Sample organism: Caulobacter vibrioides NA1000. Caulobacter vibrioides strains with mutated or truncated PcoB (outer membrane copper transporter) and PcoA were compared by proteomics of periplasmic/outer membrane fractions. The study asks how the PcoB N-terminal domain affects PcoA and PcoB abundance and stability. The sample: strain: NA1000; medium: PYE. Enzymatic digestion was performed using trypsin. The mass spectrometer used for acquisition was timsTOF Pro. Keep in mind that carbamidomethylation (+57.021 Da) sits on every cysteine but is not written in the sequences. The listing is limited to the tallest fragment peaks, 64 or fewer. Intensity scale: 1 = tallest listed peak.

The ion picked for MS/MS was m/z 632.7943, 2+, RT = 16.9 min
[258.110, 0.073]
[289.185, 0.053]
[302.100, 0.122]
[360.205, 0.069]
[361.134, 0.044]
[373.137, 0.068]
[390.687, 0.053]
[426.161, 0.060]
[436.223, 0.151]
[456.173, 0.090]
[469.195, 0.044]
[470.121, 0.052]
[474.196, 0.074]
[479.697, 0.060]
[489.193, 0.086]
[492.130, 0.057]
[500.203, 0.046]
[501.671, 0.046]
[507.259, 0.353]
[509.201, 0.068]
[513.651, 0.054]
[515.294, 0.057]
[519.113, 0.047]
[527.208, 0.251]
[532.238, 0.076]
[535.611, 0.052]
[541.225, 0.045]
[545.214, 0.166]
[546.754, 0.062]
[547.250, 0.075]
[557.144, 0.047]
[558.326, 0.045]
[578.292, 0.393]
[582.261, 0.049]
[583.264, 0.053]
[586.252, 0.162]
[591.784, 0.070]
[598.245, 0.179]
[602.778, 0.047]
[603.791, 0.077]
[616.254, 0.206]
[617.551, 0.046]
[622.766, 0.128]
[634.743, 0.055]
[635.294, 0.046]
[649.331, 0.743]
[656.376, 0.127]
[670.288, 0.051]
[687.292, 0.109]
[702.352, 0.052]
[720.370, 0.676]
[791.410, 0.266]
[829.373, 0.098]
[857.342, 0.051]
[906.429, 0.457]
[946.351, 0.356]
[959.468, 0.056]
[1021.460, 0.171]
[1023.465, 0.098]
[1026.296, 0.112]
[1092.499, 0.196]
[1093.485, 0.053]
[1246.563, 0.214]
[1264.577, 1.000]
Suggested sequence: TAADDAAAAAM[Oxidation]AAK
Conf.: near certain, 99%
PTMs: oxidation on M11; Monoisotopic mass: 1263.5765 Da; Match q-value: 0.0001; Protein: Uncharacterized protein (CCNA_01581, A0A0H3C8B7); Residues: 46-59; Observed mass: 1263.574 Da; Order not fixed by the main ion series: A12-K14
Fragment ions:
[258.110, 0.073] (int. AAD)
[289.185, 0.053] (y3)
[302.100, 0.122] (int. ADD)
[360.205, 0.069] (?)
[361.134, 0.044] (?)
[373.137, 0.068] (int. AADD)
[390.687, 0.053] (?)
[426.161, 0.060] (?)
[436.223, 0.151] (y4)
[456.173, 0.090] (b5-H2O)
[469.195, 0.044] (?)
[470.121, 0.052] (?)
[474.196, 0.074] (?)
[479.697, 0.060] (?)
[489.193, 0.086] (?)
[492.130, 0.057] (?)
[500.203, 0.046] (?)
[501.671, 0.046] (?)
[507.259, 0.353] (y5)
[509.201, 0.068] (?)
[513.651, 0.054] (?)
[515.294, 0.057] (?)
[519.113, 0.047] (?)
[527.208, 0.251] (b6-H2O)
[532.238, 0.076] (?)
[535.611, 0.052] (?)
[541.225, 0.045] (?)
[545.214, 0.166] (b6)
[546.754, 0.062] (y12++)
[547.250, 0.075] (?)
[557.144, 0.047] (?)
[558.326, 0.045] (?)
[578.292, 0.393] (y6)
[582.261, 0.049] (y13++)
[583.264, 0.053] (?)
[586.252, 0.162] (?)
[591.784, 0.070] (?)
[598.245, 0.179] (b7-H2O)
[602.778, 0.047] (?)
[603.791, 0.077] (?)
[616.254, 0.206] (b7)
[617.551, 0.046] (?)
[622.766, 0.128] (?)
[634.743, 0.055] (?)
[635.294, 0.046] (?)
[649.331, 0.743] (y7)
[656.376, 0.127] (?)
[670.288, 0.051] (?)
[687.292, 0.109] (b8)
[702.352, 0.052] (?)
[720.370, 0.676] (y8)
[791.410, 0.266] (y9)
[829.373, 0.098] (b10)
[857.342, 0.051] (?)
[906.429, 0.457] (y10)
[946.351, 0.356] (?)
[959.468, 0.056] (?)
[1021.460, 0.171] (y11)
[1023.465, 0.098] (?)
[1026.296, 0.112] (?)
[1092.499, 0.196] (y12)
[1093.485, 0.053] (?)
[1246.563, 0.214] (?)
[1264.577, 1.000] (precursor)